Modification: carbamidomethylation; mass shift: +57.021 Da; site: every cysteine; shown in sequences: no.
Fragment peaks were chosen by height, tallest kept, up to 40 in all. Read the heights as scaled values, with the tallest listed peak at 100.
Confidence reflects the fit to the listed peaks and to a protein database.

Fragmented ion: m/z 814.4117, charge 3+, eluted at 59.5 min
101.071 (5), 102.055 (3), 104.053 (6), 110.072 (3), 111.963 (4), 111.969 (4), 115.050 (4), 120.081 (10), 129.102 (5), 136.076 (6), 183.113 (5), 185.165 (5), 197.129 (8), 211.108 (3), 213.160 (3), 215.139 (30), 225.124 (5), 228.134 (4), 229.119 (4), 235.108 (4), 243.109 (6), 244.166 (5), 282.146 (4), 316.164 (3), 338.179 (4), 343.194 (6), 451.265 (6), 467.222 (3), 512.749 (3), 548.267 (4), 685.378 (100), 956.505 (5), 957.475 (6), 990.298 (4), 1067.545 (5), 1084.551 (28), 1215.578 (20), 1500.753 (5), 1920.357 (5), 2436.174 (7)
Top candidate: EIGGQEVEVTALMGAGVDPHLYR
Confidence in the match: 90%
Close rivals: none in contention
PTMs: none | Chemical formula: C106H169N29O35S | Explained intensity: 76% | Bonds covered: 7 of 22 | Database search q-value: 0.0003 | Protein match: Zinc ABC transporter periplasmic zinc-binding protein (troA, S6A9A4) | Precursor neutral mass: 2440.213 Da | Residues the ladder does not order: E1-V9, T10-L12, G14-A15, G16-D18, P19-H20, Y22-R23
Assigned peaks:
* 101.07 = Imm-Q
* 102.06 = a1+
* 104.05 = Imm-M
* 110.07 = Imm-H
* 115.05 = GG internal
* 136.08 = Imm-Y
* 211.11 = EV-H2O internal
* 215.14 = a2+
* 225.12 = b2-H2O+
* 228.13 = IGG internal
* 229.12 = EV internal
* 243.11 = GGQ internal
* 282.15 = b3-H2O+
* 338.18 = y2+
* 343.19 = y5++
* 451.27 = y3+
* 467.22 = b5-H2O+
* 685.38 = y5+
* 956.51 = y8+
* 1067.55 = y10-NH3+
* 1084.55 = y10+
* 1215.58 = y11+
* 1500.75 = y14+

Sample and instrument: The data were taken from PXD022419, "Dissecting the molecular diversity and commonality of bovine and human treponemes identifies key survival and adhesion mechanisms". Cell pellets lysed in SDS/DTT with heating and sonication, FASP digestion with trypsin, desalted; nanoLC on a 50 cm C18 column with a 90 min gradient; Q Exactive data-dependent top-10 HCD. Enzymatic digestion was performed using trypsin. The spectra were recorded on Q Exactive.